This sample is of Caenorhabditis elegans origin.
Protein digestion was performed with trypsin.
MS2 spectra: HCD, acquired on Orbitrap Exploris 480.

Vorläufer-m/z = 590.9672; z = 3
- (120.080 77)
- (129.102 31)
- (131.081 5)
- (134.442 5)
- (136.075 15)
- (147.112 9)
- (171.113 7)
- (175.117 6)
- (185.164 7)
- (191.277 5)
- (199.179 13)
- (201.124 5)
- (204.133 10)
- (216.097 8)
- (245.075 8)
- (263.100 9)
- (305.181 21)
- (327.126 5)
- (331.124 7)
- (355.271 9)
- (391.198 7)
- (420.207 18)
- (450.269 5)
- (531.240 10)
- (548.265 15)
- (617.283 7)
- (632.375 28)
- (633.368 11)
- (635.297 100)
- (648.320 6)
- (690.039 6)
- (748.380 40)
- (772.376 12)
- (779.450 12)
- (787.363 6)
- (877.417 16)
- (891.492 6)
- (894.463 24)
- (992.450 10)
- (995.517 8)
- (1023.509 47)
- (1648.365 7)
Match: KLIGGYFDEISQDTGK (0.99)
Modified residues: none; Formula: C79H123N19O27; Calculated monoisotopic mass: 1769.8836 Da; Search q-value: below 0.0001; Measured neutral mass: 1769.880 Da; Order not fixed by the main ion series: K1-I3, G4-Y6
Fragment matches:
- (120.080 77) Imm-F
- (129.102 31) y1-H2O
- (131.081 5) ?
- (134.442 5) ?
- (136.075 15) Imm-Y
- (147.112 9) y1
- (171.113 7) IG internal
- (175.117 6) ?
- (185.164 7) ?
- (191.277 5) ?
- (199.179 13) ?
- (201.124 5) IS internal
- (204.133 10) y2
- (216.097 8) SQ internal
- (245.075 8) DE internal
- (263.100 9) FD internal
- (305.181 21) y3
- (327.126 5) ?
- (331.124 7) SQD internal
- (355.271 9) b3
- (391.198 7) IGGY internal
- (420.207 18) y4
- (450.269 5) ?
- (531.240 10) y5-NH3
- (548.265 15) y5
- (617.283 7) y6-H2O
- (632.375 28) b6
- (633.368 11) ?
- (635.297 100) y6
- (648.320 6) ?
- (690.039 6) ?
- (748.380 40) y7
- (772.376 12) ?
- (779.450 12) ?
- (787.363 6) ?
- (877.417 16) y8
- (891.492 6) ?
- (894.463 24) b8
- (992.450 10) y9
- (995.517 8) a9
- (1023.509 47) b9
- (1648.365 7) ?